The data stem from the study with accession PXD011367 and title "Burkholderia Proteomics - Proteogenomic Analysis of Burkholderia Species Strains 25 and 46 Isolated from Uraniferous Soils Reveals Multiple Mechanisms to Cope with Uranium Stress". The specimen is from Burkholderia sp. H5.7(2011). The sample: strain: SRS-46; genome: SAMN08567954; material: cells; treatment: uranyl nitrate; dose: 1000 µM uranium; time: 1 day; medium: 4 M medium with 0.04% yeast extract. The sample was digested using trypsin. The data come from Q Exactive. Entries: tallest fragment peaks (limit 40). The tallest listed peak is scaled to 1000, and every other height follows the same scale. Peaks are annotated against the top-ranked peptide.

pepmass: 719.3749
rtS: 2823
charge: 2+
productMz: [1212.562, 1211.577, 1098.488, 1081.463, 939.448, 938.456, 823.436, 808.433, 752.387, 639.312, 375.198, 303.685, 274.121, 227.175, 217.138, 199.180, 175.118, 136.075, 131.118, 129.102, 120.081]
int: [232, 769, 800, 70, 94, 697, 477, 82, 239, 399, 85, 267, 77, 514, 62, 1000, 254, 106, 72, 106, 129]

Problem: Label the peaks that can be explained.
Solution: 175.12 y1 +R | 375.20 y3 +AE | 639.31 y5 +TY | 752.39 y6 +L | 823.44 y7 +A | 938.46 y8 +D | 1098.49 y9 +C[Carbamidomethyl] | 1211.58 y10 +L | 227.18 b2 +LI | 1081.46 y9-NH3 | 199.18 a2 | 274.12 int LC[Carbamidomethyl] | 136.08 Imm-Y

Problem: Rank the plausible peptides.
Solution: LILC[Carbamidomethyl]DALTYAER
Probability: 99%

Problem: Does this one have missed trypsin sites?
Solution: No site was missed.

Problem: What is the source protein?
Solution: Probable cytosol aminopeptidase (pepA, A0ABN5CRH2, Burkholderia cepacia), residues 361 to 372 (not unique: other genes encoding it, 1).

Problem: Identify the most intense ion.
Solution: m/z 199.180, ion a2, the first 2 residues (LI), charge 1+, minus CO.

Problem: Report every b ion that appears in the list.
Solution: b2.